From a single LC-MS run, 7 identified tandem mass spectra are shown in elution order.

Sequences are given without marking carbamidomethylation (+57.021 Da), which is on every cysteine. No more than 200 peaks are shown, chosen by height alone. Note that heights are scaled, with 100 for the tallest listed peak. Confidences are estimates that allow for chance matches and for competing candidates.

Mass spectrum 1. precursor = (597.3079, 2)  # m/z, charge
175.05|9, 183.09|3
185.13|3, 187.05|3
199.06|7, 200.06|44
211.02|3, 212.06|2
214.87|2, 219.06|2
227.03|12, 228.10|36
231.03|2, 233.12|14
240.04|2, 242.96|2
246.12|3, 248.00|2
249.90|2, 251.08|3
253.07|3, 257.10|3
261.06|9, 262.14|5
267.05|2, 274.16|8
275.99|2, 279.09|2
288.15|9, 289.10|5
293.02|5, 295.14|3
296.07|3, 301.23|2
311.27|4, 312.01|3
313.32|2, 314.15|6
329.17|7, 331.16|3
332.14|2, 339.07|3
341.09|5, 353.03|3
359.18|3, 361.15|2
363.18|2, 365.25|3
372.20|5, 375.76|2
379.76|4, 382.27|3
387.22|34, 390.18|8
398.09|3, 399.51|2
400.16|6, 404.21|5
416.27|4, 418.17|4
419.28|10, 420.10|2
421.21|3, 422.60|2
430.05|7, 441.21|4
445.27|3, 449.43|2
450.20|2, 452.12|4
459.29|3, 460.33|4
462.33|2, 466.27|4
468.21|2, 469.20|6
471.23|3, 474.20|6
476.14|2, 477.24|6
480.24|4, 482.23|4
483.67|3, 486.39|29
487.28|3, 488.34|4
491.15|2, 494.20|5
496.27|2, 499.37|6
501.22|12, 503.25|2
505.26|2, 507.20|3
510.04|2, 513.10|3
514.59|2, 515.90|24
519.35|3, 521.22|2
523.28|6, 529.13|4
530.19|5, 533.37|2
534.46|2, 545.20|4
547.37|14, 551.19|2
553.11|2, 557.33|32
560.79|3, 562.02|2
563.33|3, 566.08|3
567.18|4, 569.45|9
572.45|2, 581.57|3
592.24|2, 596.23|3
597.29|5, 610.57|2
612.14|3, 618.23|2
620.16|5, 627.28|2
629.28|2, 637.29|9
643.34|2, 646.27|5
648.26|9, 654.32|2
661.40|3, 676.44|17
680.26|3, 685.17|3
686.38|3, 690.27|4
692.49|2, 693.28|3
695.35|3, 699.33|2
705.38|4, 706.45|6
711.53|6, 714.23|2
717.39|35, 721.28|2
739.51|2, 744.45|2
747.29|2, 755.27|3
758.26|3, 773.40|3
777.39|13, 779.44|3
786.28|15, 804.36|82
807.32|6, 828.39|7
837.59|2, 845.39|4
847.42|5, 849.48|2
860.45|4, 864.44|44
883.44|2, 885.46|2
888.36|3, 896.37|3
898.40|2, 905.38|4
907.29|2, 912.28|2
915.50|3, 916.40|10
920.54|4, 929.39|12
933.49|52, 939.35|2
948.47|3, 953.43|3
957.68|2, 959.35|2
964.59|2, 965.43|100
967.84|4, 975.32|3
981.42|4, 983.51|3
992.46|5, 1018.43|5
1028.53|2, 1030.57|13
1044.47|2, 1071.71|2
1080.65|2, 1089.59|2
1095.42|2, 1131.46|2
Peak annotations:
y1 175.05
a2 233.12
b2 261.06
y2 274.16
b3-H2O 372.20
y3 387.22
b3 390.18
b4 477.24
y4 486.39
y4 13C 487.28
y9^2+ 515.90
y5 557.33
b5 637.29
y6 717.39
y7 804.36
b7 807.32
y8-NH3 916.40
y8 933.49
y9 1030.57
Best hit: YPESCAVLVR
How sure: secure, 99%

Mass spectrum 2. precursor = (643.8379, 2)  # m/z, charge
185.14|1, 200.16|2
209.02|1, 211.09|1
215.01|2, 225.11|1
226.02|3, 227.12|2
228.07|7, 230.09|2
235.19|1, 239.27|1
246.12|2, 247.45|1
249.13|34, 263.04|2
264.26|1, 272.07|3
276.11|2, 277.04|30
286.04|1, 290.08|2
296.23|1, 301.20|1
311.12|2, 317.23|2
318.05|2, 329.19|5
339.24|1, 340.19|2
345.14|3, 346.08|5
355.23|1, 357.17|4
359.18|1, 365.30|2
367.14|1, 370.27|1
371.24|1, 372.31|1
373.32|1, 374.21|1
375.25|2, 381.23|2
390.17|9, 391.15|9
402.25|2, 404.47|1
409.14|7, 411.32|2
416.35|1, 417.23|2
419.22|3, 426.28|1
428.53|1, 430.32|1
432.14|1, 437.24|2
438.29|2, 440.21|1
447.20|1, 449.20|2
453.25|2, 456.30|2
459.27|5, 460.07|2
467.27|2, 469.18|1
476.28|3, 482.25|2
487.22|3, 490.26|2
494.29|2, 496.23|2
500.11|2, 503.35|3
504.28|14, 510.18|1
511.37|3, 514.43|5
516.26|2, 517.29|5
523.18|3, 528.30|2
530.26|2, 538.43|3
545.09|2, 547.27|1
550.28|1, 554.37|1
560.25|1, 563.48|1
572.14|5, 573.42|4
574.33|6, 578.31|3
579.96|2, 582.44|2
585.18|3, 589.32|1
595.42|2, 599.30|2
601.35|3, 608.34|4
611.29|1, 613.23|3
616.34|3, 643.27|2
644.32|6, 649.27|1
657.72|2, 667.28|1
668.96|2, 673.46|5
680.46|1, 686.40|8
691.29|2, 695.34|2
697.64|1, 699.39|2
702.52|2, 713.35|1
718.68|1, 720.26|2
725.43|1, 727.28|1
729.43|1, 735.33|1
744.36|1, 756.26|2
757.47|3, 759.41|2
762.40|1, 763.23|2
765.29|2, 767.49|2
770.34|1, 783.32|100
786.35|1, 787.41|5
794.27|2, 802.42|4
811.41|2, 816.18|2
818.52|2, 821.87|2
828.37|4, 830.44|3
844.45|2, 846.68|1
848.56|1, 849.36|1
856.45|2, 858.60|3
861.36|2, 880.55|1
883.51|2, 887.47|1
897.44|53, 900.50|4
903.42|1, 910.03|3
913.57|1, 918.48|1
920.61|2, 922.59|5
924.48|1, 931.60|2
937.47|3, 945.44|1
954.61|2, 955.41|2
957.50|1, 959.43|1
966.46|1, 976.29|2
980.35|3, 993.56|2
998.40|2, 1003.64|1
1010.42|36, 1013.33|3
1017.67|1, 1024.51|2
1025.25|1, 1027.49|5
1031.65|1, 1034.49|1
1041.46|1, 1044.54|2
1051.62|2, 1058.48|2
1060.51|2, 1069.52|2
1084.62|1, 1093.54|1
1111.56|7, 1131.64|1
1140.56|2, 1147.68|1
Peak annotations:
y2-H2O 228.07
y2 246.12
a2 249.13
b2 277.04
b3 390.17
y3-H2O 391.15
y3 409.14
a4 476.28
b4-NH3 487.22
b4 504.28
y4 572.14
b5 601.35
y5 686.40
y6 783.32
b7-NH3 861.36
y7 897.44
y8 1010.42
b8-NH3 1024.51
Best hit: LYLNPNYYAR
How sure: secure, 99%

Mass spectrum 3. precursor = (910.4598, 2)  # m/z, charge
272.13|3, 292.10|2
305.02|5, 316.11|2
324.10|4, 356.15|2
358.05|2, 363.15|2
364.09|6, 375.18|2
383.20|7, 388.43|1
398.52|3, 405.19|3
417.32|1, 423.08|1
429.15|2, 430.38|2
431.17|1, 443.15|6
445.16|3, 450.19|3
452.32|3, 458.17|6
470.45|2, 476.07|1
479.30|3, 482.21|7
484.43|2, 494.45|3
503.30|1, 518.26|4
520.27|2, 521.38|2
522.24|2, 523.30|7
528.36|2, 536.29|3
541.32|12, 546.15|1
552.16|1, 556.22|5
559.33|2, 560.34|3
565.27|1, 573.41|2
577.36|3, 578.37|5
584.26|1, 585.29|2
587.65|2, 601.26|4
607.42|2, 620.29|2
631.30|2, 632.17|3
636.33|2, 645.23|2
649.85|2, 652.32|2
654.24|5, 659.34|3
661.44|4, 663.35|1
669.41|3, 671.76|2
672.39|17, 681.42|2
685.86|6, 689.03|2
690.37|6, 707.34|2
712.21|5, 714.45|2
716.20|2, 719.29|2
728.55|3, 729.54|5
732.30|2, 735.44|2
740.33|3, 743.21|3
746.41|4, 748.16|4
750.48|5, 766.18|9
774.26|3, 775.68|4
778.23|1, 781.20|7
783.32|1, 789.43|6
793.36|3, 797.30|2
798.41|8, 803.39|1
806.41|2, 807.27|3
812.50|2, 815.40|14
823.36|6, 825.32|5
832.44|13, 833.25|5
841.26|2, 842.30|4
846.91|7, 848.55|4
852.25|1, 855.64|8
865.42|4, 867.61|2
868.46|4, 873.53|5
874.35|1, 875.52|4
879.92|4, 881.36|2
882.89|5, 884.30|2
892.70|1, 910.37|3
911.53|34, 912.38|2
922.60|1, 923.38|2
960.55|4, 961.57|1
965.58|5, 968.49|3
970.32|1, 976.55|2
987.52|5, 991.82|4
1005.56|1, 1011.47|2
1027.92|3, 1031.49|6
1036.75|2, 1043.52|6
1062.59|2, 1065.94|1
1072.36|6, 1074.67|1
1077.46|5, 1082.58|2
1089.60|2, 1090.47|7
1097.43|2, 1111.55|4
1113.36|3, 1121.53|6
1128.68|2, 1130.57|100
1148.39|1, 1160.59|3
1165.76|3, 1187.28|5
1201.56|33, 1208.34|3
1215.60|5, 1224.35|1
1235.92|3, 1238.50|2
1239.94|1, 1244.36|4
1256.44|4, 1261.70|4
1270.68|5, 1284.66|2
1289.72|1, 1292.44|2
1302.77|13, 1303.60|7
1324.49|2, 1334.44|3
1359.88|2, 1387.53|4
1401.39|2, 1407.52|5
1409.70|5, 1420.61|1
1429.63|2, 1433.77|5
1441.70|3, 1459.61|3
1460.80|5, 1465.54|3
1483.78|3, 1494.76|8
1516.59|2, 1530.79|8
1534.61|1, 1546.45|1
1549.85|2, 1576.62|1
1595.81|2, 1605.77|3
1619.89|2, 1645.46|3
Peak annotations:
y2 272.13
b5 518.26
b7-H2O 672.39
b7 690.37
y9-NH3 798.41
y9 815.40
y10-H2O 868.46
b10-H2O 987.52
y12 1130.57
y13 1201.56
y14-H2O 1284.66
y14 1302.77
y14 13C 1303.60
y15 1433.77
b17-H2O 1530.79
y17 1605.77
Best hit: LTATMTAPFASGEGAAAPR
How sure: secure, 99%

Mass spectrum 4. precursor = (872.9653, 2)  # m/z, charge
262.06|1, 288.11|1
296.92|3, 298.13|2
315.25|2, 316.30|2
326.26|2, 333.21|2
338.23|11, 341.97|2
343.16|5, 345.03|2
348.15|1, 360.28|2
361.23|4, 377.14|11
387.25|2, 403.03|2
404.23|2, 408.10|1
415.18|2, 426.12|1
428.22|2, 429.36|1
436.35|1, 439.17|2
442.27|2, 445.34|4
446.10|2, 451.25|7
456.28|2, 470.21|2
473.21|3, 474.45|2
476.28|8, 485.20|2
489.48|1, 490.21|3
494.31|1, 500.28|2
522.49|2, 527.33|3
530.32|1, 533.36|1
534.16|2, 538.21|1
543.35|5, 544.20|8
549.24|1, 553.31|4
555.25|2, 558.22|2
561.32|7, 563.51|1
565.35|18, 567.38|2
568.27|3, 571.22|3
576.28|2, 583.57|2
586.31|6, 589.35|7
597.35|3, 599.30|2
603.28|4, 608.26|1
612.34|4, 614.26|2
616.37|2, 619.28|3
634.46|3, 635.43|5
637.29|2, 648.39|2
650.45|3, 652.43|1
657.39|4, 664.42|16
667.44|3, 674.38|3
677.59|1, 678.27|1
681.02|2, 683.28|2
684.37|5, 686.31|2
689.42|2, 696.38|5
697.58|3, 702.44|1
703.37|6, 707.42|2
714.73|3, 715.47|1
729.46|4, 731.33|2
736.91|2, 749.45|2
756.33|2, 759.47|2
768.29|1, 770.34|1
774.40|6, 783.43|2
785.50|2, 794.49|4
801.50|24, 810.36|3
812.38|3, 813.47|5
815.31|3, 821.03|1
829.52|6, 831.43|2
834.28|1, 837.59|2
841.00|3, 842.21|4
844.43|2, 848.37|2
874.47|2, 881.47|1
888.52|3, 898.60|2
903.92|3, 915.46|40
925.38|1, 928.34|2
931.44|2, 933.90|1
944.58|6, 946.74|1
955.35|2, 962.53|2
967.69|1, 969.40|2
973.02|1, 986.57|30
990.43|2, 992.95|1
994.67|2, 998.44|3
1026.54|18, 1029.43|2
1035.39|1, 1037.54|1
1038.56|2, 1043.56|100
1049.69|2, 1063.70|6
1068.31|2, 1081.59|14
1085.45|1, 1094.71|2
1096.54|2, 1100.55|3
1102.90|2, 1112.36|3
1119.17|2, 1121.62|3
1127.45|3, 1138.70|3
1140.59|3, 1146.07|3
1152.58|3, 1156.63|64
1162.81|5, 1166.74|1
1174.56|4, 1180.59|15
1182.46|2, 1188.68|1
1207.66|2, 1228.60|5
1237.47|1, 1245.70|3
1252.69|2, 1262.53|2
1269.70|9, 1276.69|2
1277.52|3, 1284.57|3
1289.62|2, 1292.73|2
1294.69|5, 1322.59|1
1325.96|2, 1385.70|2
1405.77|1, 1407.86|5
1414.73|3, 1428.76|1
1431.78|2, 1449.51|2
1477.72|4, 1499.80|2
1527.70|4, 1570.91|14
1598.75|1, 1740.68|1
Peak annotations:
a3 333.21
y2 338.23
b3-H2O 343.16
b3 361.23
y3 451.25
b4 476.28
a5 561.32
y4 565.35
b5 589.35
y5 664.42
a6 674.38
b6-H2O 684.37
b7 759.47
y6-H2O 783.43
y6 801.50
b8-H2O 812.38
b8-NH3 813.47
y7 915.46
b9 944.58
y8 986.57
y9-NH3 1026.54
y9 1043.56
b10 1081.59
y10-H2O 1138.70
y10 1156.63
b11 1180.59
y11-NH3 1252.69
y11 1269.70
b12 1294.69
b13 1407.86
b14 1570.91
Best hit: VFNDLLGANHVNLYR
How sure: secure, 99%

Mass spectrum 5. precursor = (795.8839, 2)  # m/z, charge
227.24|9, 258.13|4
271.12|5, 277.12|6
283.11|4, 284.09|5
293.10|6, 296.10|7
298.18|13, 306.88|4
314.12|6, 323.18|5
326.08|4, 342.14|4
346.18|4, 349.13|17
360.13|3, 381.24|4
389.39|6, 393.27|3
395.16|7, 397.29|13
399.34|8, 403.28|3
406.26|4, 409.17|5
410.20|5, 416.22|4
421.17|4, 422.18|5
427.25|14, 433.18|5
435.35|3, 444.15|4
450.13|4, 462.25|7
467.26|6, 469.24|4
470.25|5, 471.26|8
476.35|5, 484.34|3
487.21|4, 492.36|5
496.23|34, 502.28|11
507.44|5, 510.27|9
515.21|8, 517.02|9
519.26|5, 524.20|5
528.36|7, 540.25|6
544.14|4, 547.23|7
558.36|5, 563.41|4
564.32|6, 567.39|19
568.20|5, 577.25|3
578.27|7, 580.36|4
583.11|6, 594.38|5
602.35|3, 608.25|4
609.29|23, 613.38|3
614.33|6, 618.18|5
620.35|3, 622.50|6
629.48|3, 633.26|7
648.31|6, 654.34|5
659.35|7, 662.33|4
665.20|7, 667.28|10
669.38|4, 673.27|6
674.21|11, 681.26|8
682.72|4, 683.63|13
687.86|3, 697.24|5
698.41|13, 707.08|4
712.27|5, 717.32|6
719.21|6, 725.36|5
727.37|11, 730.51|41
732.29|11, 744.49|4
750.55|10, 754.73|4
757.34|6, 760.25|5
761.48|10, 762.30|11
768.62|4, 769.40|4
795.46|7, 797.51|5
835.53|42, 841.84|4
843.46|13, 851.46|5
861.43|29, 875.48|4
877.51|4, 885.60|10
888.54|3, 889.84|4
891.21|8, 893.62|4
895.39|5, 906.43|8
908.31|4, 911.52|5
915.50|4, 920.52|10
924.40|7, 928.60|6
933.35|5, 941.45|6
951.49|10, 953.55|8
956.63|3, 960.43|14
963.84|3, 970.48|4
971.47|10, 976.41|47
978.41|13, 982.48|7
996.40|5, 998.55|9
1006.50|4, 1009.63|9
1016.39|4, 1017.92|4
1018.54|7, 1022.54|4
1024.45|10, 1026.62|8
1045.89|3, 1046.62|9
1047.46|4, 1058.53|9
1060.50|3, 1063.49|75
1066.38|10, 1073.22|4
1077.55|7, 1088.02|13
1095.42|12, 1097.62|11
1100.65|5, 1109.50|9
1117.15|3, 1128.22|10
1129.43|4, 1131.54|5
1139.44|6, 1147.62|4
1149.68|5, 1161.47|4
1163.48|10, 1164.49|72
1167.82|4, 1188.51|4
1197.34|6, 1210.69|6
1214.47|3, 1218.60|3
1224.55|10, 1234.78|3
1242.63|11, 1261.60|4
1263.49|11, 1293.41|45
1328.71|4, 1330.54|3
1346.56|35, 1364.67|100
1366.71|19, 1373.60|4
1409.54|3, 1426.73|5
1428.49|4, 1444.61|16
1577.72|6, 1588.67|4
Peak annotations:
b2 227.24
b3 298.18
y3 349.13
b4 427.25
y4 496.23
b5-H2O 510.27
b5 528.36
y5 567.39
y5 13C 568.20
y7 or b8 861.43
y8 976.41
b9-H2O 1006.50
b9 1024.45
y9 1063.49
b10-H2O 1077.55
b10 1095.42
y10 1164.49
b11-H2O 1224.55
b11 1242.63
y11 1293.41
y12-H2O 1346.56
y12 1364.67
b12 1373.60
b13 1444.61
Best hit: IIAETSDMYAFMAK
How sure: secure, 99%

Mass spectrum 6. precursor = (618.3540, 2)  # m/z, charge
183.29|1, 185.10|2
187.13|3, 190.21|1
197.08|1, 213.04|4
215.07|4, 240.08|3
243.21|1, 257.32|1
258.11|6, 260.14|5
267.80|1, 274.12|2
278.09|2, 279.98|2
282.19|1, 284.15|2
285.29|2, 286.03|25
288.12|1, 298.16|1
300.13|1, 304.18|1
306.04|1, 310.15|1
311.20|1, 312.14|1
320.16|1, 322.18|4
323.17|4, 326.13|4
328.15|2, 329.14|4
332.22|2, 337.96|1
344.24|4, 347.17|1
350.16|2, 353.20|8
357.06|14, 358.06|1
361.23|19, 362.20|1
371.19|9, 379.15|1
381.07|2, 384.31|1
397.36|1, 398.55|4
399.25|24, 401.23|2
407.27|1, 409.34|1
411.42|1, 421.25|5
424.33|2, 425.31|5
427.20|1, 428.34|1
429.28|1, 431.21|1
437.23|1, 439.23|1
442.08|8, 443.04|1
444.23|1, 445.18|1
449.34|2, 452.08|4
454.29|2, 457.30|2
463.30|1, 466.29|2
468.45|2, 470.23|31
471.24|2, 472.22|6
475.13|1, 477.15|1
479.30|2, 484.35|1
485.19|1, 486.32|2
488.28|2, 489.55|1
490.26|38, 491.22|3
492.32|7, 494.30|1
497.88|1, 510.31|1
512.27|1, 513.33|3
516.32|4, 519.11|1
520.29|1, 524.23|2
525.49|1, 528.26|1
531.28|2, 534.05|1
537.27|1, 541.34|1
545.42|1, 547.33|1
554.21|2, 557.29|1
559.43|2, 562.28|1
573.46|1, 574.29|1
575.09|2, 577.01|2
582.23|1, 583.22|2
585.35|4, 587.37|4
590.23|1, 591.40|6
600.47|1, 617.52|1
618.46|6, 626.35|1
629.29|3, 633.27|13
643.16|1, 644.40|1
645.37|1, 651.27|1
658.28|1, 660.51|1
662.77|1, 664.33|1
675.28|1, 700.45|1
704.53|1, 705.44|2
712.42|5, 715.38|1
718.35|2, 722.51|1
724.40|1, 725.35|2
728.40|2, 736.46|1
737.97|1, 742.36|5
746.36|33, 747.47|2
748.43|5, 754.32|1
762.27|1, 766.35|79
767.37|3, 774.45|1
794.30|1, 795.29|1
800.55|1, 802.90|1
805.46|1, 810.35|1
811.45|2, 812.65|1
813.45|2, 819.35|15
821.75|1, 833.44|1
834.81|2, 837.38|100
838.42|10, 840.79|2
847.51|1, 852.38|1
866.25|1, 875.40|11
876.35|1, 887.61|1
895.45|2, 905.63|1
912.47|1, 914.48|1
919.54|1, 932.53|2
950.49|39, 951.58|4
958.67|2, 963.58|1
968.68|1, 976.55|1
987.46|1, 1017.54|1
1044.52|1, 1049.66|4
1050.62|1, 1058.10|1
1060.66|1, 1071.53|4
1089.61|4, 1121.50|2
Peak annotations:
b2 187.13
a3 258.11
y2 260.14
b3 286.03
y3-NH3 344.24
y3 361.23
y3 13C 362.20
a4 371.19
b4 399.25
b5 470.23
b5 13C 471.24
y4-H2O 472.22
y4 490.26
y4 13C 491.22
y5-H2O 585.35
b6 633.27
b7-H2O 728.40
b7 746.36
b7 13C 747.47
y6-H2O 748.43
y6 766.35
y6 13C 767.37
y7-H2O 819.35
y7 837.38
y7 13C 838.42
b8 875.40
b8 13C 876.35
y8-H2O 932.53
y8 950.49
y8 13C 951.58
y9 1049.66
y9 13C 1050.62
b10-H2O 1071.53
b10 1089.61
Best hit: ADVIAYLETLK
How sure: secure, 99%

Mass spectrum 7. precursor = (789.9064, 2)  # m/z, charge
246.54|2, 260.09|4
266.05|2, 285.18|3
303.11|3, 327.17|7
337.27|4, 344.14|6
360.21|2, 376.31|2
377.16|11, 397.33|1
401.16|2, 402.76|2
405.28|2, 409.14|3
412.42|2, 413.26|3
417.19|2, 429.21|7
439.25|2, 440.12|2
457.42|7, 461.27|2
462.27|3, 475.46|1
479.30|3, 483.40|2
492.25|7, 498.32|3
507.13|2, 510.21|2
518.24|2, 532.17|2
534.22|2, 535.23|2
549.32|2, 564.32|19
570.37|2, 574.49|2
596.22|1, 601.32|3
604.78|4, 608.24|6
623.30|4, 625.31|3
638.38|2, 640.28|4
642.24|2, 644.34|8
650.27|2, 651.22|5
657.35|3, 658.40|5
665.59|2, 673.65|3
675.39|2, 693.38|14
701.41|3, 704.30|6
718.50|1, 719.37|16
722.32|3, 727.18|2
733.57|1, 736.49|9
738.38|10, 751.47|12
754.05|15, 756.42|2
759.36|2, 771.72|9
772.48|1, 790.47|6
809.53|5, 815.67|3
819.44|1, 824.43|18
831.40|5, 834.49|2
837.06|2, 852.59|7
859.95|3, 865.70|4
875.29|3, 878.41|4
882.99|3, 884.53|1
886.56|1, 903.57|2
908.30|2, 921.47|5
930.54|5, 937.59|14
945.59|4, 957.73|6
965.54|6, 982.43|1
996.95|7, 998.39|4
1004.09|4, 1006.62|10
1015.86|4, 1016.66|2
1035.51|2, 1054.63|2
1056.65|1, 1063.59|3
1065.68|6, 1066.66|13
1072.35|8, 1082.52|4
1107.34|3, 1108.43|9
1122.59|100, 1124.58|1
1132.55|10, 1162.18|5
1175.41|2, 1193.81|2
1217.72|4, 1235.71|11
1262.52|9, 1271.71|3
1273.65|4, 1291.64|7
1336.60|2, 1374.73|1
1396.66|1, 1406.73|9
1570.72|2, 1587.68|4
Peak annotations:
b3-NH3 327.17
b3 344.14
a4 429.21
y4 564.32
b6-NH3 625.31
b6 642.24
y5 693.38
b7-NH3 738.38
y6 824.43
y7 937.59
b9-NH3 998.39
y8 1065.68
y9 1122.59
y10-H2O 1217.72
y10 1235.71
b11-H2O 1273.65
b11 1291.64
Best hit: DNNIGQLMEYILR
How sure: secure, 99%

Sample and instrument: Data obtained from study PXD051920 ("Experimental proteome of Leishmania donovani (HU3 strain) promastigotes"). The sample was obtained from Leishmania donovani. Deep proteome profiling of Leishmania donovani HU3 promastigotes used for proteogenomic re-annotation of the genome, including new protein-coding genes, N-terminal extensions and post-translational modifications. A single cultured sample was digested by different procedures (S-Trap or in-gel, trypsin or chymotrypsin) and analysed by LC-MS/MS; there are no experimental groups. Sample details: strain: HU3; material: promastigote cells; time: mid-logarithmic growth phase; medium: RPMI with 10% fetal bovine serum and hemin. For digestion, trypsin was used. Spectra were acquired on LTQ Orbitrap Velos. Low-resolution MS/MS; allow 0.5 m/z on fragment masses.